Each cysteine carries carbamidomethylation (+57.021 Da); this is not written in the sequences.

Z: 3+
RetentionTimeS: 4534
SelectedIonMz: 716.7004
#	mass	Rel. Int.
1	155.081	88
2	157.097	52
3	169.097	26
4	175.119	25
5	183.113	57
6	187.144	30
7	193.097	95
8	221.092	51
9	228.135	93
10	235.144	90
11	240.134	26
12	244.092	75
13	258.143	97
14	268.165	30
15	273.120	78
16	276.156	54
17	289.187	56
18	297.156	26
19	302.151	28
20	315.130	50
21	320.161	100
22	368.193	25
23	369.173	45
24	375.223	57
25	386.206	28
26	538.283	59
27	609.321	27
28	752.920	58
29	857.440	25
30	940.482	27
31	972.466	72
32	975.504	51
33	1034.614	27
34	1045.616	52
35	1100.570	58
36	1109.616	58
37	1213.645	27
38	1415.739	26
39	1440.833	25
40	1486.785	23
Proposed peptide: VGYVDQATTLKDFTAYVEK
How sure: 0.99
PTMs: none; Formula: C98H150N22O32; Theoretical neutral mass: 2147.0787 Da; Share of listed intensity explained: 38%; Cleavages seen: 12 of 18; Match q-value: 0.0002; Order not shown by the fragments: V1-G2, V4-Q6, F13-T14, E18-K19
Peak annotations: 320.161 (b3); 258.143 (y2-H2O); 972.466 (y8); 538.283 (y4); 1100.570 (y9); 375.223 (y3); 276.156 (y2); 157.097 (b2); 315.130 (DQA internal); 302.151 (b3-H2O); 1213.645 (y10); 609.321 (y5); 1415.739 (y12); 857.440 (y7); 1486.785 (y13)

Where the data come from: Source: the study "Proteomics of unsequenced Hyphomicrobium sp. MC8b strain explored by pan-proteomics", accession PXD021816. The analysed material came from Hyphomicrobium sp. MC8b. Conditions of this sample: strain: MC8b; material: cells; medium: mineral minimal medium; time: exponential phase; genome: PRJEB40967. The protease used was trypsin. Acquisition instrument: Q Exactive HF.